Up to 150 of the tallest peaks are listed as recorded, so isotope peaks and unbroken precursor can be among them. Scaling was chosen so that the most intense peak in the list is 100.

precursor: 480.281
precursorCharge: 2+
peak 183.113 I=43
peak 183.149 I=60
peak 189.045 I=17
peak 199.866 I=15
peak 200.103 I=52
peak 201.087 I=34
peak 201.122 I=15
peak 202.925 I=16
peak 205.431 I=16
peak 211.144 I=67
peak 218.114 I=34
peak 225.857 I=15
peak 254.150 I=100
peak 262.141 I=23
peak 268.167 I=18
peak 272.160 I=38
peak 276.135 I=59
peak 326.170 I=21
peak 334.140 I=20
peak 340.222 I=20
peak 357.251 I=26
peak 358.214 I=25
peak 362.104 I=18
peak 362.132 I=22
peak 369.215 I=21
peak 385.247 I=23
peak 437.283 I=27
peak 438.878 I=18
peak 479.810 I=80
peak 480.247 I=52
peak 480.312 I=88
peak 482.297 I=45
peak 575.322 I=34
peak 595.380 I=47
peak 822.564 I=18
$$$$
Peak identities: b2-H2O at 183.113, internal-LP-CO at 183.149, y2-H2O at 200.103, y2-NH3 at 201.087, b2 at 201.122, internal-LP at 211.144, y2 at 218.114, b3-H2O at 254.150, b3 at 272.160, internal-FQ at 276.135, a4 at 357.251, internal-PIF at 358.214, internal-SALP at 369.215, b4 at 385.247, b5 at 482.297, y5 at 575.322, b6 at 595.380
Putative peptide: LSALPIFQA (0.99)
Chemical formula: C46H74N10O12; Backbone bonds with an ion: 6 of 8; From protein: Nucleoporin NUP82 (NUP82, P40368); Protein positions: 7-15

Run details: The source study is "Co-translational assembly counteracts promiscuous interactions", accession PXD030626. Sample origin: Saccharomyces cerevisiae. The study asks whether structural motifs in yeast nucleoporins drive co-translational assembly of nuclear pore subcomplexes. Quantitative mass spectrometry of StrepII-tagged Nsp1 pull-downs compared complex composition between Nup57 wild-type and Nup57 mutant strains (alpha-beta domain deletion and CCS1 chimeras with Nup82). The sample: material: affinity pull-down eluate. Digestion: trypsin. Instrument used: Orbitrap Fusion Lumos. Note that fragments of known charge are reported as if singly charged.